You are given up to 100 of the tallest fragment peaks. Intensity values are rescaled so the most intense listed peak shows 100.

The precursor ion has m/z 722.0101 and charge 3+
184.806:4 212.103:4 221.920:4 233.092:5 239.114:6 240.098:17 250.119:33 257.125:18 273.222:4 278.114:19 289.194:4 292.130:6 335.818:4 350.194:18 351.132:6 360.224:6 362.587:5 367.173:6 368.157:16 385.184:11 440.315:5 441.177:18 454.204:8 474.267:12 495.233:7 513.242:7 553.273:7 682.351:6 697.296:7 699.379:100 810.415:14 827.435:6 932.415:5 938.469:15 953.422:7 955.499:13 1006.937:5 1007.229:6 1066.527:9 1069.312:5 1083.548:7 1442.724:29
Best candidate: NYYQQQQQQQQPQNNVK - 0.99
Mods: none
Chemical formula: C91H138N30O32
Mass error: -0.4 ppm
Backbone bonds with an ion: 10 of 16
Organism: Saccharomyces cerevisiae
Observed mass: 2163.008 Da
Fragment annotation: y6 at 699.379; a2 at 250.119; b2 at 278.114; b3 at 441.177; y6^2 at 350.194; QQ internal at 257.125; y8-NH3 at 938.469; y7-NH3 at 810.415; y8 at 955.499; y4 at 474.267; QQQ internal at 385.184; y9-NH3 at 1066.527; PQNN internal at 454.204; QQQQ internal at 513.242; PQNNV internal at 553.273; b7 at 953.422; b5 at 697.296; y9 at 1083.548; y7 at 827.435; y6-NH3 at 682.351; y3 at 360.224; YQ internal at 292.130

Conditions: Origin (species): Saccharomyces cerevisiae. enzyme=trypsin. The instrument used was Orbitrap Fusion Lumos. These are deconvoluted peaks, so an ion of higher charge, the precursor included, can appear at its 1+ m/z.